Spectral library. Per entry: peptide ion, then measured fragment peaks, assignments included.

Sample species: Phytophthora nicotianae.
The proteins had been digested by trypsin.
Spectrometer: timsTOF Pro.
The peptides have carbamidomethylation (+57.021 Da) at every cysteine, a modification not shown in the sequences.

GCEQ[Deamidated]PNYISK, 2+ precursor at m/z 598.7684
204.1120(0.02)
218.0620(0.03) = b2
234.1430(0.02) = y2
256.0960(0.02)
347.1020(0.04) = b3
347.2300(0.04) = y3
375.1720(0.03)
424.6790(0.02)
442.1040(0.02)
448.1460(0.02)
458.1390(0.02) = b4-H2O
460.2590(0.02)
468.2190(0.02)
476.1440(0.12) = b4
486.2180(0.03)
488.2550(0.04) = int PNYI
526.7490(0.02)
529.2320(0.02)
531.1870(0.02)
544.2390(0.02)
566.8090(0.02)
571.3410(0.02)
573.1980(0.02) = b5
576.7570(0.02)
580.3100(0.02)
581.7510(0.03)
589.7870(0.02)
591.2200(0.02)
605.2720(0.02)
613.3680(0.01)
664.2060(0.02)
683.3080(0.03)
688.2520(0.04)
697.1980(0.02)
705.3870(0.02)
721.2120(0.03)
721.3910(1.00) = y6
731.4010(0.04)
746.3640(0.03)
753.3320(0.03)
765.3440(0.02)
779.4040(0.02)
816.3150(0.02)
825.3870(0.04)
832.4220(0.10) = y7-H2O
833.3460(0.02)
850.3220(0.02)
850.4330(0.41) = y7
897.3660(0.03)
923.2700(0.02)
961.4620(0.09) = y8-H2O
963.4250(0.02)
965.3910(0.02)
979.4750(0.63) = y8
982.4840(0.02)
1017.4700(0.04)
1048.3760(0.06)
1051.4130(0.02)
1069.4640(0.06)
1105.4980(0.07)
1139.5050(0.08) = y9
1179.5380(0.08)
1197.5460(0.34)
1210.5370(0.03)
Match confidence: 99%

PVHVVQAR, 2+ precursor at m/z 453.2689
265.1330(0.02)
306.1980(0.01)
334.1930(0.05)
340.1620(0.02)
355.7140(0.04)
364.2030(0.03)
374.2150(0.03) = y3
404.7440(0.06) = y7++
405.2540(0.07)
413.7210(0.01)
433.2570(0.01) = b4
435.2750(0.02) = int VHVV
444.2640(0.04) = parent-H2O++
456.2590(0.01) = y4-NH3
473.2850(0.35) = y4
547.2930(0.02)
572.3540(0.55) = y5
575.3330(0.03)
582.3520(0.01)
648.3340(0.16)
689.3540(0.02)
690.3610(0.08)
692.3870(0.03) = y6-NH3
709.4140(1.00) = y6
719.3900(0.02)
731.3820(0.02)
759.3600(0.01)
775.3950(0.03)
792.4550(0.01)
795.3780(0.02)
808.4800(0.11) = y7
818.4740(0.12)
905.5320(0.41) = parent
Match confidence: 99%